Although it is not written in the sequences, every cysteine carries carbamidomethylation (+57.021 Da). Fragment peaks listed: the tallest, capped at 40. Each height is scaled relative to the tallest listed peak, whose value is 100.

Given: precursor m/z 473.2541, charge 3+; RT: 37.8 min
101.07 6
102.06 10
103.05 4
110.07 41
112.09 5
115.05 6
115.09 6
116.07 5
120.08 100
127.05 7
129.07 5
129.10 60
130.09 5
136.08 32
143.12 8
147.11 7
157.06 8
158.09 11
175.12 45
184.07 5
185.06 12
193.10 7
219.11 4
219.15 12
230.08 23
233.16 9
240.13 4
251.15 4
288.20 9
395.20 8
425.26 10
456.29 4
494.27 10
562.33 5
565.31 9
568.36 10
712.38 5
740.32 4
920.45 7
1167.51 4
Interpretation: GDGGLYSSLPPAKR
Match confidence: 0.60
Neutral mass: 1416.740 Da
Ion assignments: 112.09 imm R-NH3; 136.08 imm Y; 158.09 y1-NH3; 175.12 y1; 230.08 b3; 568.36 y5

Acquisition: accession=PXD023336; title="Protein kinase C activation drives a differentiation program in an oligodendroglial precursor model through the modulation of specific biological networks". organism=Homo sapiens. Sample conditions: strain: MO3.13 oligodendroglial cell line; material: cells; treatment: untreated control; medium: DMEM high glucose with 10% FBS. The proteins were cleaved with trypsin. Spectra were acquired by HCD fragmentation; the instrument was Q Exactive.